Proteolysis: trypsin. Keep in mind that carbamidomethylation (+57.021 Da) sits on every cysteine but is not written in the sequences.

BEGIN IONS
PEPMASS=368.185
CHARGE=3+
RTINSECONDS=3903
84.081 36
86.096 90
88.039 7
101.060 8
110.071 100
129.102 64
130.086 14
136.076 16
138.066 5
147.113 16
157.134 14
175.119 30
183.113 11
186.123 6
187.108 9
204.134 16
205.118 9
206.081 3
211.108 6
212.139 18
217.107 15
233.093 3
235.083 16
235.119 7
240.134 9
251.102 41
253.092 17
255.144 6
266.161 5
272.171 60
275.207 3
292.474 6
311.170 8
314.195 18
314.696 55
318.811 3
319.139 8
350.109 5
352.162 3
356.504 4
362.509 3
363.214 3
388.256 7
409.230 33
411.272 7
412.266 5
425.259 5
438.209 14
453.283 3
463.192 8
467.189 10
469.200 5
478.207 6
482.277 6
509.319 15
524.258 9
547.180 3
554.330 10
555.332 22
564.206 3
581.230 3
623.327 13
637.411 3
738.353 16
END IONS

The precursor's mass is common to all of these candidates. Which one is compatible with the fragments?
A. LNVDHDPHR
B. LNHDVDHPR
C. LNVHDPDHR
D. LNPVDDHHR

The peptide is LNHDVDHPR (B). How many b and y ions match? 5 for A, 8 for B, 3 for C and 2 for D.

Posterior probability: 0.99
Peaks accounted for: 175.119 is y1, 272.171 is y2, 409.230 is y3, 205.118 is y3^2+, 524.258 is y4, 623.327 is y5, 738.353 is y6, 438.209 is y7^2+, 292.474 is y7^3+, 255.144 is y2-17, 211.108 is b2-17, 463.192 is b4-17, 362.509 is prec-17^3+, 235.119 is internal HP, 253.092 is internal HD, 352.162 is internal HDV, 467.189 is internal HDVD, 86.096 is immonium L/I, 88.039 is immonium D, 110.071 is immonium H